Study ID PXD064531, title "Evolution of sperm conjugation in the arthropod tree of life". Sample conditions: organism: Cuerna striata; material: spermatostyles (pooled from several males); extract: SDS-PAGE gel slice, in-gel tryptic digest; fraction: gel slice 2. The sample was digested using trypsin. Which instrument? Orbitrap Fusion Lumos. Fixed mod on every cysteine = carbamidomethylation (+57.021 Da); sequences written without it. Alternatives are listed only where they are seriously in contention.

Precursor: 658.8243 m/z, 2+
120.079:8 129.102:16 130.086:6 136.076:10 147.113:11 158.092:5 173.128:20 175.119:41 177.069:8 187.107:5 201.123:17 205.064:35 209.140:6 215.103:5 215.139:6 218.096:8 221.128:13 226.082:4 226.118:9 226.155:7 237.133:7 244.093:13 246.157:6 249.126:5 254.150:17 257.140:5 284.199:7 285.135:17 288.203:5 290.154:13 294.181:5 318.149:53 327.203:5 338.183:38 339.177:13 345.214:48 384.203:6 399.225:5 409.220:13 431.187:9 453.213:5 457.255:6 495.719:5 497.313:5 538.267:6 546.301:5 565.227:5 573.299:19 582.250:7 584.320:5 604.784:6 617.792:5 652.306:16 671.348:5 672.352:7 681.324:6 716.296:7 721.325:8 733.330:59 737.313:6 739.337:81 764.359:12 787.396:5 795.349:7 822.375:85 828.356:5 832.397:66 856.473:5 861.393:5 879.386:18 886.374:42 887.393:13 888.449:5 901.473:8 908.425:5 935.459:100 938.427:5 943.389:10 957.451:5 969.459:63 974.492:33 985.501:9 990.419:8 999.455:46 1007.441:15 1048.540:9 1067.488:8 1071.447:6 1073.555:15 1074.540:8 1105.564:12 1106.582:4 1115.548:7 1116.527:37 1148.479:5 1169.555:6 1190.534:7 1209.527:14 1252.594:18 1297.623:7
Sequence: TVFHVCPSVDR
Confidence: 0.99
Modifications: only the fixed ones
Monoisotopic mass: 1315.6343 Da
Mass error: -0.2 ppm
Intensity explained: 22%
Residues the ladder does not order: T1-V2, P7-D10
Peak labels: 175.119 = y(1), 573.299 = y(5), 733.330 = y(6), 832.397 = y(7), 969.459 = y(8), 1116.527 = y(9), 201.123 = b(2), 584.320 = b(5), 158.092 = y(1)-NH3, 173.128 = a(2), 384.203 = internal VFH, 120.079 = imm(F)
Probably co-isolated: M(ox)GLLM(ox)SNEYAR [z=2] - 205.064 = b(2), 246.157 = y(2), 318.149 = b(3), 409.220 = y(3), 652.306 = y(5), 739.337 = y(6), 886.374 = y(7), 999.455 = y(8), 1071.447 = b(9), 1169.555 = y(10)